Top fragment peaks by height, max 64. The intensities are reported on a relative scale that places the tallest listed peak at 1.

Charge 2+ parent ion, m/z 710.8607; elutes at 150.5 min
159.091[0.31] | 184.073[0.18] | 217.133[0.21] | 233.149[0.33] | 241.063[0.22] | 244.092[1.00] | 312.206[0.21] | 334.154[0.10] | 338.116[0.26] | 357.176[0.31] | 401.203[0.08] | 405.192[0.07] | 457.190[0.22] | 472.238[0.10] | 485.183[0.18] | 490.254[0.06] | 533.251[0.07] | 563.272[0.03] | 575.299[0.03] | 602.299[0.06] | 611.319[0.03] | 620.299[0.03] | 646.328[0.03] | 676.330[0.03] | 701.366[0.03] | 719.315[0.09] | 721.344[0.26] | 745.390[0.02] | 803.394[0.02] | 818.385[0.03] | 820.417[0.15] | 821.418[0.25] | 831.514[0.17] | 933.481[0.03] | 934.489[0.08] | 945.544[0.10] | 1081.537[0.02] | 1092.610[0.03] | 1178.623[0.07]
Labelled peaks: 233.149 (y2), 490.254 (y5), 676.330 (y6), 244.092 (b2), 357.176 (b3), 745.390 (b7), 401.203 (y4-H2O), 472.238 (y5-H2O), 334.154 (FW internal), 405.192 (AFW internal), 159.091 (immonium W)
Top candidate: DQILGAFWAGETL (highly likely)
PTMs: none; Explained intensity: 44%; Bonds covered: 5 of 12; Order not fixed by the main ion series: D1-Q2, L4-F7, A9-E11, T12-L13

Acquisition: Sample source (organism): Salmo salar. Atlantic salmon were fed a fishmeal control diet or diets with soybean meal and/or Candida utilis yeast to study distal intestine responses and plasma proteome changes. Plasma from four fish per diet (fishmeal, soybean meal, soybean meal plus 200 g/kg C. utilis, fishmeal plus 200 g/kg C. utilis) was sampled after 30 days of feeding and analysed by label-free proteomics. The sample: material: blood plasma. The proteins underwent trypsin digestion. The instrument in this experiment was Q Exactive.